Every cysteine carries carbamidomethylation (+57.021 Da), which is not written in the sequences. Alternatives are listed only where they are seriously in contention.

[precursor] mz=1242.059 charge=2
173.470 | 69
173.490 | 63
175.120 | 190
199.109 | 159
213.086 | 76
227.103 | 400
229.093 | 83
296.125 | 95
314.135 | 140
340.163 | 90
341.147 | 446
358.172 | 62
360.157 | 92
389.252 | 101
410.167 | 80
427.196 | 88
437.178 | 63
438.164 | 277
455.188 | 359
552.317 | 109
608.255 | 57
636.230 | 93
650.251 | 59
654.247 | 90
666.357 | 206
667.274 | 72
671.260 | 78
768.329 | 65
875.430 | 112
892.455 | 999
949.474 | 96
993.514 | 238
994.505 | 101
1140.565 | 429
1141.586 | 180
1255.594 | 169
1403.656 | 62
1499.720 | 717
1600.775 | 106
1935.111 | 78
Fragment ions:
ion	m/z
y1	175.120
y2	389.252
y3	552.317
y4	666.357
y6	892.455
y7	993.514
y8	1140.565
y9	1255.594
y11	1499.720
y12	1600.775
b3	314.135
b6	671.260
b7	768.329
y6-NH3	875.430
b3-H2O	296.125
b6-NH3	654.247
TP internal	199.109
PD internal	213.086
PE internal	227.103
NN internal	229.093
PEN internal	341.147
PFD internal	360.157
PENN internal	455.188
PENNPD internal	667.274
Call: DTPENNPDTPFDFTPENYK[hydroxyisobutyryl]R
ID confidence: 0.90
Calculated monoisotopic mass: 2482.0925 Da
Intensity explained: 78%
Bonds covered: 13 of 19
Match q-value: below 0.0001
Protein: NADH dehydrogenase [ubiquinone] flavoprotein 2, mitochondrial (Ndufv2, Q9D6J6)
Residues: 42-61
Observed mass: 2482.103 Da
Stretches of unproven order: D1-P3, E4-N6, P10-F11, P15-E16

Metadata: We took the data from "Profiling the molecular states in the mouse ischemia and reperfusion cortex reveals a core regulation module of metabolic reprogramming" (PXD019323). The sample analysed here came from Mus musculus. The digest was prepared with trypsin. MS/MS on Q Exactive Plus, fragmentation by HCD.